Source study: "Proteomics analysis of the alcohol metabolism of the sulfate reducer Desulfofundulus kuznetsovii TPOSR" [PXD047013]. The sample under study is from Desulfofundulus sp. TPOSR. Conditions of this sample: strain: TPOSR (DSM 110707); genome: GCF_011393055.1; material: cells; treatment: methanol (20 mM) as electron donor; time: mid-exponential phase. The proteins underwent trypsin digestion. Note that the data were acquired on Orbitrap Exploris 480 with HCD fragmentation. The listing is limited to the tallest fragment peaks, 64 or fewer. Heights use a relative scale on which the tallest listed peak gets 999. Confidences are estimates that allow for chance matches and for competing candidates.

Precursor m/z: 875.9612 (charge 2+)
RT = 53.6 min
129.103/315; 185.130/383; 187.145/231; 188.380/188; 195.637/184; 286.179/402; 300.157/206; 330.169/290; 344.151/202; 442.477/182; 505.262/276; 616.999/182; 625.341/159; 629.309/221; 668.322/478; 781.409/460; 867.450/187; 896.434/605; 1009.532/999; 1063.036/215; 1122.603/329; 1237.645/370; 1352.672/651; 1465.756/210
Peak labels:
505.26: y4
668.32: y5
781.41: y6
896.43: y7
1009.53: y8
1352.67: y11
1465.76: y12
185.13: b2
286.18: b3
867.45: p-NH3++
344.15: internal EDV
Call: LATLEDVIDIYRQAM 98%
Formula: C77H127N19O25S
Error: +6.1 ppm
Intensity explained: 61%
Bonds covered: 8 of 14
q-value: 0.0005
Protein: Iron-containing alcohol dehydrogenase (GFC01_00315, A0A6N7IMC2)
Neutral mass: 1749.908 Da
Order not fixed by the main ion series: L1-A2, E5-V7, R12-M15